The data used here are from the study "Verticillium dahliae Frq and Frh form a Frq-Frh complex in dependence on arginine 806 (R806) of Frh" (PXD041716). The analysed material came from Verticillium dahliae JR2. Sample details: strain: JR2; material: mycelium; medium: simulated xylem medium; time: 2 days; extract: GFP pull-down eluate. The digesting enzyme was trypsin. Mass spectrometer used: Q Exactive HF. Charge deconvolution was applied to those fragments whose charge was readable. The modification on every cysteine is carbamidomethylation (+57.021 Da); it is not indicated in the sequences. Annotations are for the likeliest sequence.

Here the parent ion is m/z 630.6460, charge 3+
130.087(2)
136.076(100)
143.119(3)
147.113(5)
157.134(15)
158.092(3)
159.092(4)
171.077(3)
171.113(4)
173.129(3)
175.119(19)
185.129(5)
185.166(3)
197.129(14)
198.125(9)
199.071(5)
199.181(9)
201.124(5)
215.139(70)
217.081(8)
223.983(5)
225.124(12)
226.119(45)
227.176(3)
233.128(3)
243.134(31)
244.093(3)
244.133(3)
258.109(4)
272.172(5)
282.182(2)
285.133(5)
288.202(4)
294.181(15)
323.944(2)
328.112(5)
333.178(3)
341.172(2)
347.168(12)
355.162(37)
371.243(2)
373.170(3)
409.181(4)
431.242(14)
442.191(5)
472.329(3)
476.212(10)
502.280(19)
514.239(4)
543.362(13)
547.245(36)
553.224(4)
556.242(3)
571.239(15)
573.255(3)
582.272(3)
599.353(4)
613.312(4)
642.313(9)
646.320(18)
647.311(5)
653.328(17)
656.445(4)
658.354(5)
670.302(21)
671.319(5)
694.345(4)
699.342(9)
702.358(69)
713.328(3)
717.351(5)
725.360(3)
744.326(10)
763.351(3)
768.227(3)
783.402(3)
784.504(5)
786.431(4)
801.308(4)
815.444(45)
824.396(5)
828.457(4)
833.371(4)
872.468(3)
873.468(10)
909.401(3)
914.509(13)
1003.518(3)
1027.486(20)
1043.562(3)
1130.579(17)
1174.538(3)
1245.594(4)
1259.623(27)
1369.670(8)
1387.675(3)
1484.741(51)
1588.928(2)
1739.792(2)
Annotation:
147.113	y1
294.181	y2
431.242	y3
502.280	y4
702.358	y6
815.444	y7
914.509	y8
1043.562	y9
1130.579	y10
1387.675	y12
694.345	y12 2+
1484.741	y13
824.396	y14 2+
243.134	b2
1259.623	b11
130.087	y1-NH3
613.312	y5-H2O
1369.670	y12-H2O
225.124	b2-H2O
215.139	a2
157.134	internal-IA-CO
185.129	internal-IA
198.125	internal-PQ-CO
199.071	internal-ES-H2O
217.081	internal-ES
226.119	internal-PQ
258.109	internal-QE
285.133	internal-HF
355.162	internal-PQE
409.181	internal-AEAH
442.191	internal-PQES
571.239	internal-PQESE
670.302	internal-PQESEV
136.076	imm(Y)
Candidates:
1. ELYPQESEVIAEAHFK	99%
Modified residues: none | Chemical formula: C86H128N20O28 | Calculated monoisotopic mass: 1888.9207 Da | Explained intensity: 65% | Bonds covered: 13 of 15 | From protein: Tetratricopeptide SHNi-TPR domain-containing protein (BJF96_g7130, A0A2J8BY16) | Residues: 309-324 | Taxon: Verticillium dahliae | Precursor neutral mass: 1888.916 Da